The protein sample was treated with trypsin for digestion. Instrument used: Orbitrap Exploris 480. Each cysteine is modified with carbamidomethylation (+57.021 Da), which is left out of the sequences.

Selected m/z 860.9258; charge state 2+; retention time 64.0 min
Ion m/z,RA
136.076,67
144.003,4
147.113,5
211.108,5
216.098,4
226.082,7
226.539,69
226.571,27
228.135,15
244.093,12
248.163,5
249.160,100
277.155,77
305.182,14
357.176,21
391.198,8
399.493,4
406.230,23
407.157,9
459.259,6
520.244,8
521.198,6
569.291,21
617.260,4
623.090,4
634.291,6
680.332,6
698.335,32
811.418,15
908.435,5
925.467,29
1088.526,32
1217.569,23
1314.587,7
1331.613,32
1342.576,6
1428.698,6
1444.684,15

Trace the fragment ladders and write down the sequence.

For precursor m/z 860.9258 and charge 2+: neutral mass 1719.837 Da.

y series | from C-terminus | start H2O + H+ (19.018):
y1 147.113: +128.095 = K
y2 248.163: +101.050 = T
y3 305.182: +57.019 = G
y4 406.230: +101.048 = T
y5 569.291: +163.061 = Y
y6 698.335: +129.044 = E
y7 811.418: +113.083 = L/I
y8 925.467: +114.049 = N
y9 1088.526: +163.059 = Y
y10 1217.569: +129.043 = E
y11 1331.613: +114.044 = N
y12 1444.684: +113.071 = L/I
From the end of the y ladder to the whole peptide (MH+): 276.16 = a gap that may be L/I + Y (this step gives no order)

The steps fix [gap 276.16]LNEYNLEYTGTK, where a mass stands for residues that they leave open. L = Leu or Ile.

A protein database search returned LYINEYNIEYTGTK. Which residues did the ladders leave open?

Gap 276.16 -> LY (276.147)
The peptide's calculated mass is 1719.836 Da.

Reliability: 0.99
Peak identities:
y1+ +K	147.113
y2+ +T	248.163
y3+ +G	305.182
y4+ +T	406.230
y5+ +Y	569.291
y6+ +E	698.335
y7+ +I	811.418
y8+ +N	925.467
y9+ +Y	1088.526
y10+ +E	1217.569
y11+ +N	1331.613
y12+ +I	1444.684
b2+ +LY	277.155
y6-H2O+	680.332
y8-NH3+	908.435
y11-NH3+	1314.587
a2+	249.160
int(NE-CO)	216.098
int(NE-H2O)	226.082
int(IN)	228.135
int(NE)	244.093
int(INE)	357.176
int(YIN)	391.198
int(NEY)	407.157
int(YINE)	520.244
int(NEYN)	521.198
imm(Y)	136.076